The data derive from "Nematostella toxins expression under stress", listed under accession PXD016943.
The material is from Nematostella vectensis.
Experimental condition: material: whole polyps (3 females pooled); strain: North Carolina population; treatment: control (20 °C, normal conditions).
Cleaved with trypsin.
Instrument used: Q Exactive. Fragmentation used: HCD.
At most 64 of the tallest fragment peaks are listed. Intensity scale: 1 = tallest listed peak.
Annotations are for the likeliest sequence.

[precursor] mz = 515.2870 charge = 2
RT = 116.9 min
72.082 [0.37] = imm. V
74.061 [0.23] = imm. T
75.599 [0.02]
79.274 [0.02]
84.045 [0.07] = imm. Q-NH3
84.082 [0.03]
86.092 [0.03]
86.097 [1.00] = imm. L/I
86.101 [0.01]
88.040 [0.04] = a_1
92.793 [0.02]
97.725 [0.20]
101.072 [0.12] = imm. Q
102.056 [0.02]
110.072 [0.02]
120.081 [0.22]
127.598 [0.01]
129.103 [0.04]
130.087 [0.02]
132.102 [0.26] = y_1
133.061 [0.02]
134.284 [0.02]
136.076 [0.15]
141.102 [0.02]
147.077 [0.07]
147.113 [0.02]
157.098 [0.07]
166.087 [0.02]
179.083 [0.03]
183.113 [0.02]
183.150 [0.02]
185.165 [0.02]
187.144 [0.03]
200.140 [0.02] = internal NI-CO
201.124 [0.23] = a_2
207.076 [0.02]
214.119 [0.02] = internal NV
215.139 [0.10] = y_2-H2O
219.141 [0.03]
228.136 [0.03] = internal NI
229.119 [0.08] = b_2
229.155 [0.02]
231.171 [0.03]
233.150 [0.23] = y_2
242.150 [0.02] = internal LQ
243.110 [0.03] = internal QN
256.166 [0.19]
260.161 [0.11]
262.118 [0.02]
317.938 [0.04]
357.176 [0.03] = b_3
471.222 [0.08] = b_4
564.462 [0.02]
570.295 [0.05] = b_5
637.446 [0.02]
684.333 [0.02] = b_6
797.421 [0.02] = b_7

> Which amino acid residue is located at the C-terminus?
The residue is leucine or isoleucine (L/I).

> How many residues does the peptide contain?
Its length is 9 residues.

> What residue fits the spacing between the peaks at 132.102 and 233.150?
The residue mass of threonine (T) is 101.048, which matches the gap of 101.048.

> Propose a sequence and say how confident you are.
DLQNVNITL, probability 0.99

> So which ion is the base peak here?
The identity of the m/z 86.097 peak is imm. L/I: the immonium ion of leucine or isoleucine.

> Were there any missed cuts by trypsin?
No missed cleavages.